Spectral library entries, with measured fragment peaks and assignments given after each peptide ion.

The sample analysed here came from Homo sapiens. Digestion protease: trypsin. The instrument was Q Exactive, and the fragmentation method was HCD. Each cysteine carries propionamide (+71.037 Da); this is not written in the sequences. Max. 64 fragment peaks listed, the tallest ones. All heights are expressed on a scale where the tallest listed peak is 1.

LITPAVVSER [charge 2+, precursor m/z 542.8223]
mz 129.102 intens 0.055; mz 129.537 intens 0.015; mz 133.061 intens 0.011; mz 141.103 intens 0.041 "internal-PA-CO"; mz 143.118 intens 0.010 "internal-AV-CO"; mz 169.097 intens 0.141 "internal-PA";
mz 169.134 intens 0.011; mz 171.113 intens 0.074 "internal-AV"; mz 175.119 intens 0.065 "y_1"; mz 181.098 intens 0.018 "internal-TP-H2O"; mz 187.144 intens 0.011 "internal-IT-CO"; mz 189.478 intens 0.011;
mz 199.108 intens 0.053 "internal-TP"; mz 199.181 intens 0.678 "a_2"; mz 201.390 intens 0.015; mz 215.139 intens 0.068 "internal-IT"; mz 227.175 intens 0.481 "b_2"; mz 248.086 intens 0.022;
mz 252.135 intens 0.022 "internal-TPA-H2O"; mz 268.166 intens 0.061 "internal-PAV"; mz 270.073 intens 0.011; mz 270.145 intens 0.061 "internal-TPA"; mz 276.081 intens 0.063; mz 282.219 intens 0.012;
mz 283.202 intens 0.012; mz 284.198 intens 0.015; mz 328.223 intens 0.105 "b_3"; mz 367.235 intens 0.018 "internal-PAVV"; mz 369.214 intens 0.045 "internal-TPAV"; mz 376.655 intens 0.044;
mz 379.214 intens 0.426 "y_7++"; mz 391.194 intens 0.122 "y_3"; mz 420.733 intens 0.086 "y_8-H2O++"; mz 429.738 intens 0.191 "y_8++"; mz 477.275 intens 0.065 "y_9-H2O++"; mz 490.263 intens 0.302 "y_4";
mz 533.819 intens 0.016 "precursor-H2O++"; mz 589.331 intens 0.261 "y_5"; mz 616.271 intens 0.015; mz 660.368 intens 0.293 "y_6"; mz 757.421 intens 1.000 "y_7"; mz 814.439 intens 0.089;
mz 840.466 intens 0.015 "y_8-H2O"; mz 858.469 intens 0.637 "y_8"; mz 868.452 intens 0.038
Assignment confidence: near certain